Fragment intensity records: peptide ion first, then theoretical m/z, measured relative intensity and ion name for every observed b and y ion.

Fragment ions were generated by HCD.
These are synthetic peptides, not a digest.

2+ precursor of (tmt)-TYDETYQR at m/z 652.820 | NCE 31
[175.119,46%] (y1)
[303.178,4%] (y2)
[331.218,20%] (b1)
[466.241,4%] (y3)
[494.281,8%] (b2)
[567.289,32%] (y4)
[609.308,100%] (b3)
[696.331,92%] (y5)
[738.351,34%] (b4)
[811.358,10%] (y6)
[839.398,45%] (b5)
[974.421,28%] (y7)
[1002.462,31%] (b6)
[1130.520,28%] (b7)

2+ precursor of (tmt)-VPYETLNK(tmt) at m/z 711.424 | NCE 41
[329.239,100%] (b1)
[376.276,63%] (y1)
[490.319,52%] (y2)
[589.355,4%] (b3)
[603.403,25%] (y3)
[704.450,33%] (y4)
[718.397,14%] (b4)
[833.493,17%] (y5)
[996.556,10%] (y6)
[1093.609,38%] (y7)

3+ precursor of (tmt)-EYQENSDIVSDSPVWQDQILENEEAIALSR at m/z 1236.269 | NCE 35
[175.119,28%] (y1)
[262.151,30%] (y2)
[359.213,11%] (b1)
[375.235,19%] (y3)
[446.272,65%] (y4)
[522.276,11%] (b2)
[559.356,17%] (y5)
[630.393,17%] (y6)
[650.335,19%] (b3)
[759.436,15%] (y7)
[779.377,25%] (b4)
[888.479,12%] (y8)
[893.420,17%] (b5)
[980.452,11%] (b6)
[1002.521,37%] (y9)
[1095.479,100%] (b7)
[1131.564,37%] (y10)
[1208.563,63%] (b8)
[1244.648,74%] (y11)
[1307.632,52%] (b9)
[1357.732,18%] (y12)
[1394.664,9%] (b10)
[1485.791,10%] (y13)
[1509.691,28%] (b11)
[1596.723,18%] (b12)
[1600.818,23%] (y14)
[1728.876,8%] (y15)
[1792.844,11%] (b14)

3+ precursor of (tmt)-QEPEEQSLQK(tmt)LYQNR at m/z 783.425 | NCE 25
[175.119,15%] (y1)
[358.229,23%] (b1)
[417.220,8%] (y3)
[487.271,77%] (b2)
[580.284,8%] (y4)
[689.904,8%] (y9^2+)
[693.368,8%] (y5)
[713.367,23%] (b4)
[753.933,38%] (y10^2+)
[818.454,31%] (y11^2+)
[828.454,23%] (b10^2+)
[842.409,23%] (b5)
[884.996,23%] (b11^2+)
[931.502,100%] (y13^2+)
[966.528,15%] (b12^2+)
[996.023,31%] (y14^2+)
[1030.557,8%] (b13^2+)
[1087.578,23%] (b14^2+)

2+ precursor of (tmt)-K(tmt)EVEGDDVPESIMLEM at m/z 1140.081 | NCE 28
[279.101,3%] (y2)
[392.185,3%] (y3)
[523.225,4%] (y4)
[587.428,2%] (b1)
[665.866,27%] (b8^2+)
[714.393,5%] (b9^2+)
[716.471,2%] (b2)
[723.342,1%] (y6)
[778.914,20%] (b10^2+)
[815.539,3%] (b3)
[822.430,46%] (b11^2+)
[878.972,66%] (b12^2+)
[944.492,100%] (b13^2+)
[949.437,20%] (y8)
[1001.034,51%] (b14^2+)
[1048.505,3%] (y9)
[1065.556,54%] (b15^2+)
[1116.630,7%] (b6)
[1231.657,19%] (b7)
[1330.725,38%] (b8)
[1556.821,2%] (b10)
[1756.937,2%] (b12)

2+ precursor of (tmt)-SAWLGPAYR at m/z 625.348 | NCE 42
[175.119,100%] (y1)
[317.202,42%] (b1)
[338.182,10%] (y2)
[388.239,63%] (b2)
[409.219,2%] (y3)
[506.272,10%] (y4)
[563.294,21%] (y5)
[574.319,54%] (b3)
[676.378,11%] (y6)
[687.403,19%] (b4)
[744.424,43%] (b5)
[841.477,2%] (b6)
[862.457,8%] (y7)
[912.514,7%] (b7)
[933.494,8%] (y8)
[1075.577,5%] (b8)

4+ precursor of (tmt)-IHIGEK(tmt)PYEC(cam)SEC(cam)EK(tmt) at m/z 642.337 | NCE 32
[240.660,7%] (b2^2+)
[325.713,6%] (b4^2+)
[333.178,17%] (y3^2+)
[343.254,9%] (b1)
[376.276,61%] (y1)
[379.578,22%] (b6^3+)
[390.234,10%] (b5^2+)
[411.929,7%] (b7^3+)
[466.283,12%] (b8^3+)
[480.313,36%] (b2)
[505.318,53%] (y2)
[509.297,41%] (b9^3+)
[521.231,3%] (y6^2+)
[562.641,26%] (b10^3+)
[568.863,100%] (b6^2+)
[591.652,11%] (b11^3+)
[593.397,7%] (b3)
[634.666,13%] (b12^3+)
[665.349,83%] (y3)
[688.009,3%] (b13^3+)
[698.921,13%] (b8^2+)
[715.810,5%] (y9^2+)
[763.443,49%] (b9^2+)
[779.461,5%] (b5)
[794.392,24%] (y4)
[843.458,15%] (b10^2+)
[881.424,19%] (y5)
[886.974,15%] (b11^2+)
[894.439,3%] (y10^2+)
[951.495,33%] (b12^2+)
[987.471,8%] (y12^2+)
[1041.454,8%] (y6)

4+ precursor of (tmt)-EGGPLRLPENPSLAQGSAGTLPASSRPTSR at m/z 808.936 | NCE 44
[175.119,50%] (y1)
[262.151,8%] (y2)
[352.196,4%] (y6^2+)
[359.213,32%] (b1)
[363.199,3%] (y3)
[395.712,3%] (y7^2+)
[416.234,22%] (b2)
[420.250,31%] (b6^2+)
[460.251,59%] (y4)
[473.256,66%] (b3)
[476.793,12%] (b7^2+)
[479.757,25%] (y9^2+)
[525.319,3%] (b8^2+)
[536.299,11%] (y10^2+)
[570.308,10%] (b4)
[589.840,50%] (b9^2+)
[615.333,6%] (y12^2+)
[646.862,100%] (b10^2+)
[650.852,6%] (y13^2+)
[683.393,24%] (b5)
[694.368,6%] (y14^2+)
[695.388,23%] (b11^2+)
[722.879,9%] (y15^2+)
[738.904,89%] (b12^2+)
[790.417,5%] (y7)
[795.446,47%] (b13^2+)
[830.965,32%] (b14^2+)
[839.494,22%] (b6)
[861.454,4%] (y8)
[894.994,13%] (b15^2+)
[923.505,19%] (b16^2+)
[952.578,7%] (b7)
[957.516,3%] (b27^3+)
[958.506,28%] (y9)
[967.021,5%] (b17^2+)
[971.011,6%] (y20^2+)
[1002.539,4%] (b18^2+)
[1178.673,9%] (b9)
[1229.660,4%] (y12)
[1265.677,5%] (b24^2+)
[1275.673,11%] (y25^2+)
[1292.716,19%] (b10)
[1476.801,8%] (b12)
[1660.922,3%] (b14)

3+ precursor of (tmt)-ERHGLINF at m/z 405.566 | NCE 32
[166.086,26%] (y1)
[258.161,1%] (b2^2+)
[280.129,3%] (y2)
[326.690,4%] (b3^2+)
[355.201,38%] (b4^2+)
[359.213,3%] (b1)
[411.743,100%] (b5^2+)
[468.285,36%] (b6^2+)
[515.314,6%] (b2)
[525.306,80%] (b7^2+)
[709.394,3%] (b4)
[822.478,12%] (b5)
[935.562,1%] (b6)

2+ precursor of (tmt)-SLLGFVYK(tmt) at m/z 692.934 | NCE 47
[317.202,100%] (b1)
[376.276,37%] (y1)
[430.286,61%] (b2)
[539.339,34%] (y2)
[543.370,24%] (b3)
[600.392,49%] (b4)
[638.407,11%] (y3)
[747.460,22%] (b5)
[785.476,3%] (y4)
[842.497,8%] (y5)
[846.529,5%] (b6)

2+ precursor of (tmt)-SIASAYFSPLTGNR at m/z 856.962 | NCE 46
[175.119,48%] (y1)
[289.162,4%] (y2)
[317.202,100%] (b1)
[346.183,11%] (y3)
[430.286,37%] (b2)
[447.231,8%] (y4)
[501.323,34%] (b3)
[588.355,44%] (b4)
[657.368,13%] (y6)
[659.393,47%] (b5)
[744.400,4%] (y7)
[822.456,20%] (b6)
[891.468,3%] (y8)
[969.524,4%] (b7)
[1054.532,2%] (y9)
[1056.556,2%] (b8)
[1125.569,1%] (y10)
[1212.601,1%] (y11)
[1283.638,2%] (y12)

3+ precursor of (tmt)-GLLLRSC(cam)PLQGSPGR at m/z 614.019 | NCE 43
[165.100,4%] (y3^2+)
[175.119,95%] (y1)
[232.140,7%] (y2)
[287.192,27%] (b1)
[329.193,45%] (y3)
[391.776,19%] (b5^2+)
[400.276,70%] (b2)
[406.225,2%] (y8^2+)
[416.225,14%] (y4)
[435.292,7%] (b6^2+)
[473.247,48%] (y5)
[513.360,100%] (b3)
[515.307,43%] (b7^2+)
[563.834,12%] (b8^2+)
[601.305,35%] (y6)
[620.376,25%] (b9^2+)
[626.444,35%] (b4)
[664.349,2%] (y12^2+)
[684.405,23%] (b10^2+)
[712.916,17%] (b11^2+)
[714.389,17%] (y7)
[720.891,5%] (y13^2+)
[756.432,11%] (b12^2+)
[777.433,5%] (y14^2+)
[811.442,52%] (y8)
[833.469,7%] (b14^2+)
[971.473,11%] (y9)
[1058.505,17%] (y10)
[1239.745,2%] (b9)

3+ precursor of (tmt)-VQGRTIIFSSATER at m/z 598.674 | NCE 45
[175.119,100%] (y1)
[304.162,6%] (y2)
[329.239,29%] (b1)
[335.714,17%] (b4^2+)
[386.237,9%] (b5^2+)
[405.209,6%] (y3)
[442.779,12%] (b6^2+)
[457.297,25%] (b2)
[476.246,8%] (y4)
[499.321,18%] (b7^2+)
[514.319,13%] (b3)
[563.278,12%] (y5)
[572.856,11%] (b8^2+)
[616.372,13%] (b9^2+)
[650.310,30%] (y6)
[659.888,13%] (b10^2+)
[670.420,2%] (b4)
[695.406,4%] (b11^2+)
[733.392,3%] (y13^2+)
[797.379,42%] (y7)
[810.451,4%] (b13^2+)
[884.552,2%] (b6)
[910.463,27%] (y8)
[997.636,3%] (b7)
[1023.547,12%] (y9)
[1124.595,10%] (y10)